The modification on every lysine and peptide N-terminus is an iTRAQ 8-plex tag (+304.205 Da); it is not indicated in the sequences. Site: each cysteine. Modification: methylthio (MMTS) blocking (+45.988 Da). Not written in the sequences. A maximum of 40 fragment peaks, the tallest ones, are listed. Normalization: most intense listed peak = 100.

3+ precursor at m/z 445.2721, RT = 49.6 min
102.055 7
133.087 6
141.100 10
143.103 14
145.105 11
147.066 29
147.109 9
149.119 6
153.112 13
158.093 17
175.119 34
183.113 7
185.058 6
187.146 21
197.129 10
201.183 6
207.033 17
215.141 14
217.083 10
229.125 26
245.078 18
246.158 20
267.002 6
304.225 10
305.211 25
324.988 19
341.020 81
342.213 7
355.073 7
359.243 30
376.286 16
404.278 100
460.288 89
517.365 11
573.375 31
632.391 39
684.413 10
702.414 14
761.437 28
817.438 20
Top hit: VLDELTLAR (prob. 99%)
Modified residues: only the fixed ones | Chemical formula: C52[13C]7H104N15[15N]O18 | Explained intensity: 62% | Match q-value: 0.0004 | Neutral mass: 1332.794 Da
Annotated peaks:
y1: 175.119
y2: 246.158
y3: 359.243
y4: 460.288
y5: 573.375
y6: 702.414
y7: 817.438
b1: 404.278
b2: 517.365
b3: 632.391
b4: 761.437
y1-NH3: 158.093
y3-NH3: 342.213
y6-H2O: 684.413
a1: 376.286
int DE-CO: 217.083
int DE: 245.078
immonium E: 102.055
cleaved tag: 305.211

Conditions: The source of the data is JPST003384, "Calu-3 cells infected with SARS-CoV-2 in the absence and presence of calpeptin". Sampled organism(s): Homo sapiens. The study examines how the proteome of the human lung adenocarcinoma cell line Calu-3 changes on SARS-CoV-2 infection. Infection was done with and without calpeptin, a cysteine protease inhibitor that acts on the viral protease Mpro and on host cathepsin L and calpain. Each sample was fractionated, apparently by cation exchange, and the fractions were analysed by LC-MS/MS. The sample: strain: Calu-3; material: cells. Protein digestion was performed with trypsin. These spectra were measured on TripleTOF 5600.